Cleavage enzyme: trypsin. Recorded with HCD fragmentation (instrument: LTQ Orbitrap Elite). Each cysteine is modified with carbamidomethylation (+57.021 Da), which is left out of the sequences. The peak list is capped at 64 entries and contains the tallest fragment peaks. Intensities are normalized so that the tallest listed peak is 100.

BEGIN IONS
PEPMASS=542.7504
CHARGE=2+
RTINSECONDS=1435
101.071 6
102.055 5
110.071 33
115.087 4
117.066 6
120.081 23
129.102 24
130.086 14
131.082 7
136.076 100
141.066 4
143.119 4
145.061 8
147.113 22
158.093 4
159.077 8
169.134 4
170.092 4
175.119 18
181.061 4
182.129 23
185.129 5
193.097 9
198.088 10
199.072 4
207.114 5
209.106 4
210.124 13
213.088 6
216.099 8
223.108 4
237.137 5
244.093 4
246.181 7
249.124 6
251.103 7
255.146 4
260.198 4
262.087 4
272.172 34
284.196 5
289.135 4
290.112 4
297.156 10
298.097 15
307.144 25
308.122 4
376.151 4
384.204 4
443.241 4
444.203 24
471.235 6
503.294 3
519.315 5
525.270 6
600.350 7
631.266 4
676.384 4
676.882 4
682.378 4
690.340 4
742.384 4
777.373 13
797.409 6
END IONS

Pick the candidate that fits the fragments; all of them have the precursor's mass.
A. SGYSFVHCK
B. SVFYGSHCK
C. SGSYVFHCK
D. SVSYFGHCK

A, peptide SGYSFVHCK. Matched b and y ions per candidate: 7 for A, 3 for B, 5 for C and 3 for D.

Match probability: 90%
Fragment ions: 110.071 [immonium H], 117.066 [a2], 120.081 [immonium F], 129.102 [y1-H2O], 130.086 [y1-NH3], 136.076 [immonium Y], 145.061 [b2], 147.113 [y1], 223.108 [internal-YS-CO], 237.137 [internal-VH], 251.103 [internal-YS], 289.135 [y2-H2O], 290.112 [b3-H2O], 298.097 [internal-HC], 307.144 [y2], 308.122 [b3], 384.204 [internal-FVH], 444.203 [y3], 471.235 [internal-SFVH], 690.340 [y5], 777.373 [y6]